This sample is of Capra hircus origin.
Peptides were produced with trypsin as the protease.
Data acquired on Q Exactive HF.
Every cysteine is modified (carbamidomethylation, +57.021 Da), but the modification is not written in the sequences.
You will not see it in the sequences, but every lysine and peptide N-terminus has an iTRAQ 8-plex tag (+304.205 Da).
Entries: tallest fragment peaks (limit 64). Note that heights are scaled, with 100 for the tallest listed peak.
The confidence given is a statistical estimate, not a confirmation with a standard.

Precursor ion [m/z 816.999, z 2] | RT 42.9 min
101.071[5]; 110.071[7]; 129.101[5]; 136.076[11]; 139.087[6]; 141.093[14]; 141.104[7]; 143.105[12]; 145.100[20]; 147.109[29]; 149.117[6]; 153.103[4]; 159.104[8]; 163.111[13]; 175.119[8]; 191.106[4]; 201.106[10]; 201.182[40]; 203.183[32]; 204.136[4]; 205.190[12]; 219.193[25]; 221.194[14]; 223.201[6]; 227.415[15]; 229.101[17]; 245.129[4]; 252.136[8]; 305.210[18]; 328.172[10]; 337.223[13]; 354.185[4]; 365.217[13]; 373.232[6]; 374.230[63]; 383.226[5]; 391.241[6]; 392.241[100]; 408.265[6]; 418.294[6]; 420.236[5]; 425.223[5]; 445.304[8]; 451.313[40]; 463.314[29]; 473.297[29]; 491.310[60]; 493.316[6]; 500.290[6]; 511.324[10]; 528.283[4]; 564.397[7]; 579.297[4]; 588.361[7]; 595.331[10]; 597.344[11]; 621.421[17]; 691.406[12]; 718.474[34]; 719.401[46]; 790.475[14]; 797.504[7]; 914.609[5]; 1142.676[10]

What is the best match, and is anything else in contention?
SVPMVPPGIK
Estimated probability: 0.99

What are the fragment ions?
451.313 → y1
564.397 → y2
621.421 → y3
718.474 → y4
408.265 → y5^2
1142.676 → y8
392.241 → b1
491.310 → b2
588.361 → b3
719.401 → b4
473.297 → b2-H2O
463.314 → a2
691.406 → a4
365.217 → PPGI internal
305.210 → whole tag

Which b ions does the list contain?
b1, b2, b3 and b4.

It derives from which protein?
Lumican (LUM, A0A452FV45), residues 64 to 73 (other genes whose proteins hold it: 1).